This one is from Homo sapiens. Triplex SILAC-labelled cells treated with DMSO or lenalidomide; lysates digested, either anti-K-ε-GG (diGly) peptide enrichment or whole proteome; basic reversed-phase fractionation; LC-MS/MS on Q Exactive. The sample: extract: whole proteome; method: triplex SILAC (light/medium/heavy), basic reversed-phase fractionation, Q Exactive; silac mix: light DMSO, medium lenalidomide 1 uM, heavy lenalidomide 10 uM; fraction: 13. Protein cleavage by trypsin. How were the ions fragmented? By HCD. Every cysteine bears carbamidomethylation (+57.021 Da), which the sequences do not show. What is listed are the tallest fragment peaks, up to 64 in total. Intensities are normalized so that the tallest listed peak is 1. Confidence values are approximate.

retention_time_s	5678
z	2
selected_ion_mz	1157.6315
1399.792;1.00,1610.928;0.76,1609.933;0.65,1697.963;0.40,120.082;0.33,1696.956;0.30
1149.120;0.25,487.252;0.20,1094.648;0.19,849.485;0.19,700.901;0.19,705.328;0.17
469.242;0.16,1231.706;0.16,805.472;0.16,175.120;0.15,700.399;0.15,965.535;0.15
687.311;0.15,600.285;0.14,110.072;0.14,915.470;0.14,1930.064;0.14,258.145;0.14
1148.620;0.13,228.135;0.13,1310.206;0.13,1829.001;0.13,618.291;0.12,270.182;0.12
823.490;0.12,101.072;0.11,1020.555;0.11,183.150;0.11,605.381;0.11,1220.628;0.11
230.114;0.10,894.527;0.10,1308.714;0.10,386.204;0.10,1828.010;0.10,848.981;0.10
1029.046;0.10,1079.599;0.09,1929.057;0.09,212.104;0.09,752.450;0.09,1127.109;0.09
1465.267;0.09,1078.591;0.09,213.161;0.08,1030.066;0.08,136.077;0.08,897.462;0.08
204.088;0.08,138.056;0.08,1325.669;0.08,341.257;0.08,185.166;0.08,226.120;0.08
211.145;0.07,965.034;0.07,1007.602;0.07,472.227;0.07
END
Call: SAVQTMSPIPAHSLAAFGLFLR
Confidence: confident
Other candidates: none in contention
Formula: C106H168N28O28S
Calculated mass: 2313.2304 Da
Error: +7.8 ppm
Bonds covered: 15 of 21
Measured neutral mass: 2313.248 Da
Fragment matches: imm(Q) = 101.072 | imm(H) = 110.072 | imm(F) = 120.082 | y1 = 175.120 | internal-PI-CO = 183.150 | internal-PI = 211.145 | internal-QT-H2O = 212.104 | internal-VQ = 228.135 | internal-QT = 230.114 | b3 = 258.145 | b4 = 386.204 | b5-H2O = 469.242 | b5 = 487.252 | b6-H2O = 600.285 | y5 = 605.381 | b6 = 618.291 | b7-H2O = 687.311 | y13++ = 700.399 | y13++ isotope = 700.901 | b7 = 705.328 | y6 = 752.450 | y15++ = 805.472 | y7 = 823.490 | y16++ = 848.981 | y16++ isotope = 849.485 | y8 = 894.527 | b9-H2O = 897.462 | b9 = 915.470 | y18++ = 965.034 | y18++ isotope = 965.535 | y9 = 1007.602 | y19-NH3++ = 1020.555 | y19++ = 1029.046 | y20++ = 1078.591 | y10 = 1094.648 | precursor-H2O++ = 1148.620 | precursor-NH3++ = 1149.120 | b12 = 1220.628 | y11 = 1231.706 | y13 = 1399.792 | y15 = 1609.933 | y15 isotope = 1610.928 | y16 = 1696.956 | y16 isotope = 1697.963 | y17 = 1828.010 | y17 isotope = 1829.001 | y18 = 1929.057 | y18 isotope = 1930.064